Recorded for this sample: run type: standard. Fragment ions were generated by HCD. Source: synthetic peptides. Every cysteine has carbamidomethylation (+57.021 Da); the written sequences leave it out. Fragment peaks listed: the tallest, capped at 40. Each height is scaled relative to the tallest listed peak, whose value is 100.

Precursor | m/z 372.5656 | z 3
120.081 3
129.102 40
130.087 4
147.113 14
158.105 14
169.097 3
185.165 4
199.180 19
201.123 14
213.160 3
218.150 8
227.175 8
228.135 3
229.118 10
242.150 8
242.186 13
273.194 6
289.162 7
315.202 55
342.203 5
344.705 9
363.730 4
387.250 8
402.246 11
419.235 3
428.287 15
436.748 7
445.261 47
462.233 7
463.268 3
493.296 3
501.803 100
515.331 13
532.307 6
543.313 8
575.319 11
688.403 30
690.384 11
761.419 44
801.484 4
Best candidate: ILKAFDLPAK
Conf.: high
Formula: C54H90N12O13 | Theoretical neutral mass: 1114.6750 Da | Precursor error: -0.1 ppm | Explained intensity: 83% | Bond coverage: 9 of 9 | Measured neutral mass: 1114.675 Da | Residues whose order the peaks leave open: none
Peaks accounted for: {"120.081": "immonium F", "129.102": "y1-H2O", "130.087": "y1-NH3", "147.113": "y1", "158.105": "y3++", "169.097": "int PA", "199.180": "a2", "201.123": "y2-NH3", "218.150": "y2", "227.175": "b2", "229.118": "int DL", "242.186": "int LK", "315.202": "y3", "344.705": "b6++", "428.287": "y4", "436.748": "y8-NH3++", "445.261": "y8++", "462.233": "int KAFD", "501.803": "y9++", "543.313": "y5", "688.403": "b6", "690.384": "y6", "761.419": "y7", "801.484": "b7"}